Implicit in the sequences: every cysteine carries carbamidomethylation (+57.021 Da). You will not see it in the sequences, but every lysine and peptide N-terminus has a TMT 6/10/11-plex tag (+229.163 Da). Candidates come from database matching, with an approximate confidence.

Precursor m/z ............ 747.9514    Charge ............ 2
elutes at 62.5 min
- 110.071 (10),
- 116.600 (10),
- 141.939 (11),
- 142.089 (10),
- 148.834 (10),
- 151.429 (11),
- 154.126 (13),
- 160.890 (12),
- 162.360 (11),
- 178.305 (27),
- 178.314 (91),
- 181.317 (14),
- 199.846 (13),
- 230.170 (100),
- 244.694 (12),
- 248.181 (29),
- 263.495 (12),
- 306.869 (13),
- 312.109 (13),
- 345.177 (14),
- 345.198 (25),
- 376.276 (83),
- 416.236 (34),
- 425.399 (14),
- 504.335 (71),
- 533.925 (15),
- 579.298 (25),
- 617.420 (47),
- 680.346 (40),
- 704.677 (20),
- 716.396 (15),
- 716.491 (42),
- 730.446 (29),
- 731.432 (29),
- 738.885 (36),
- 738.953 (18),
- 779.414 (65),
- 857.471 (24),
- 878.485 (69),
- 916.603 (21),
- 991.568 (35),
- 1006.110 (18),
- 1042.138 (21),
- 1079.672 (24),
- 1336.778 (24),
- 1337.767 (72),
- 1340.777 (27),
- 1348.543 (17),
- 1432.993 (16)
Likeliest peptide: DAYTVVIQK - confident
Calculated mass: 1493.8859 Da
Matched intensity: 49%
Backbone bonds with an ion: 8 of 8
Order not fixed by the main ion series: none
Annotated peaks:
- 110.071 (10) <unknown>,
- 116.600 (10) <unknown>,
- 141.939 (11) <unknown>,
- 142.089 (10) <unknown>,
- 148.834 (10) <unknown>,
- 151.429 (11) <unknown>,
- 154.126 (13) <unknown>,
- 160.890 (12) <unknown>,
- 162.360 (11) <unknown>,
- 178.305 (27) <unknown>,
- 178.314 (91) <unknown>,
- 181.317 (14) <unknown>,
- 199.846 (13) <unknown>,
- 230.170 (100) <intact tag>,
- 244.694 (12) <unknown>,
- 248.181 (29) <unknown>,
- 263.495 (12) <unknown>,
- 306.869 (13) <unknown>,
- 312.109 (13) <unknown>,
- 345.177 (14) <unknown>,
- 345.198 (25) <b1+>,
- 376.276 (83) <y1+>,
- 416.236 (34) <b2+>,
- 425.399 (14) <unknown>,
- 504.335 (71) <y2+>,
- 533.925 (15) <unknown>,
- 579.298 (25) <b3+>,
- 617.420 (47) <y3+>,
- 680.346 (40) <b4+>,
- 704.677 (20) <unknown>,
- 716.396 (15) <unknown>,
- 716.491 (42) <y4+>,
- 730.446 (29) <unknown>,
- 731.432 (29) <unknown>,
- 738.885 (36) <unknown>,
- 738.953 (18) <precursor-H2O++>,
- 779.414 (65) <b5+>,
- 857.471 (24) <unknown>,
- 878.485 (69) <b6+>,
- 916.603 (21) <y6+>,
- 991.568 (35) <b7+>,
- 1006.110 (18) <unknown>,
- 1042.138 (21) <unknown>,
- 1079.672 (24) <y7+>,
- 1336.778 (24) <unknown>,
- 1337.767 (72) <unknown>,
- 1340.777 (27) <unknown>,
- 1348.543 (17) <unknown>,
- 1432.993 (16) <unknown>

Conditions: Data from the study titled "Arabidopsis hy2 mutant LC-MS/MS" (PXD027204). In terms of species, the sample is from Arabidopsis thaliana. Recorded for this sample: strain: Col-4; material: seedlings; genotype: wild type; medium: half-strength Murashige and Skoog, 1% sucrose, agar; fraction: 5. The protease used was trypsin. The spectra come from Orbitrap Fusion Lumos, and fragmentation was by HCD.